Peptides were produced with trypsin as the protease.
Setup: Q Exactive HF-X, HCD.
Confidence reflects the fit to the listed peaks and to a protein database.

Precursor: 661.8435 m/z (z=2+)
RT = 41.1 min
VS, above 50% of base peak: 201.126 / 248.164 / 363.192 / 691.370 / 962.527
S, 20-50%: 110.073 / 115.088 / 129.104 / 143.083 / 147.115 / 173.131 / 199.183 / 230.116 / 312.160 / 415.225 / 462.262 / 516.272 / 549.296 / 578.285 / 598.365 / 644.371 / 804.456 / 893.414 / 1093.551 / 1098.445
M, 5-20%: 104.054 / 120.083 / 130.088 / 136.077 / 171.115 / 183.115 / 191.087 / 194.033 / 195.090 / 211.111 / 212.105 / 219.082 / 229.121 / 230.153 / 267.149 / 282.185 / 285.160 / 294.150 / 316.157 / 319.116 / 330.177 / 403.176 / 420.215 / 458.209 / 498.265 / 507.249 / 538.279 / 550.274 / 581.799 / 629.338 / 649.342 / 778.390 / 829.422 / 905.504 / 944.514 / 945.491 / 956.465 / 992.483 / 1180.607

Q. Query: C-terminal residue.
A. Lysine (K)

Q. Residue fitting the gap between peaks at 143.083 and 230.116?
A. Peak-to-peak difference 87.033; matches serine (S), residue mass 87.032.

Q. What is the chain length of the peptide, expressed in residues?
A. Length: 14 residues.

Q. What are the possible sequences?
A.
1. AASMGTIIASSGEK: 99%

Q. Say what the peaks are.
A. y1 at 147.115 | y4 at 420.215 | y5 at 507.249 | y6 at 578.285 | y7 at 691.370 | y8 at 804.456 | y9 at 905.504 | y10 at 962.527 | y12 at 1180.607 | b2 at 143.083 | b3 at 230.116 | y1-H2O at 129.104 | y1-NH3 at 130.088 | y3-NH3 at 316.157 | y10-H2O at 944.514 | y11-H2O^2 at 538.279 | y12-H2O^2 at 581.799 | b3-H2O at 212.105 | a2 at 115.088 | imm. M at 104.054

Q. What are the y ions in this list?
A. y1, y4, y5, y6, y7, y8, y9, y10 and y12.

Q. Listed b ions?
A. b2 and b3.

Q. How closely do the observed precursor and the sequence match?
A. Calculated m/z: 661.8347; error: +13.4 ppm.